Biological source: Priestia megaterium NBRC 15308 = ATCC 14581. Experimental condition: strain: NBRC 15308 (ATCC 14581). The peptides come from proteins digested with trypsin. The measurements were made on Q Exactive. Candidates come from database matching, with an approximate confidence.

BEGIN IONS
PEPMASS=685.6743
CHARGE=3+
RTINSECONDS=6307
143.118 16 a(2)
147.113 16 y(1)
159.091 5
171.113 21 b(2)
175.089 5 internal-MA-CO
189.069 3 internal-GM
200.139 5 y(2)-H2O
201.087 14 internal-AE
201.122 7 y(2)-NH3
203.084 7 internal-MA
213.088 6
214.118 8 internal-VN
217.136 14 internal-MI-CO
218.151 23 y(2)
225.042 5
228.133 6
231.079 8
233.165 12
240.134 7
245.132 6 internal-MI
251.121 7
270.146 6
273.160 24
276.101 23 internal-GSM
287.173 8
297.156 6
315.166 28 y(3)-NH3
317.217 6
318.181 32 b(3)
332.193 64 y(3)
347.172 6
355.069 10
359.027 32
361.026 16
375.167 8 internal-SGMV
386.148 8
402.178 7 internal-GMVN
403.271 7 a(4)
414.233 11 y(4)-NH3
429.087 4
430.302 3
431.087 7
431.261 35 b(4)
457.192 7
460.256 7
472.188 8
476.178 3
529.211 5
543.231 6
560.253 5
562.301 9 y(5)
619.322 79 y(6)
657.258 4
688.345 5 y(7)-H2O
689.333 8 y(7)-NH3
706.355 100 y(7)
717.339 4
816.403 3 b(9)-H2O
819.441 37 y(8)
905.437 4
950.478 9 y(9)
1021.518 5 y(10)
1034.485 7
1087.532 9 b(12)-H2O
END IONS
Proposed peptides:
* VAFLGAGSMAEAMISGMVNAK, very high, 99%
Molecular formula: C88H147N23O27S3; Matched intensity: 71%; Cleavages seen: 12 of 20; Stretches of unproven order: V1-A2, G5-E11, M17-V18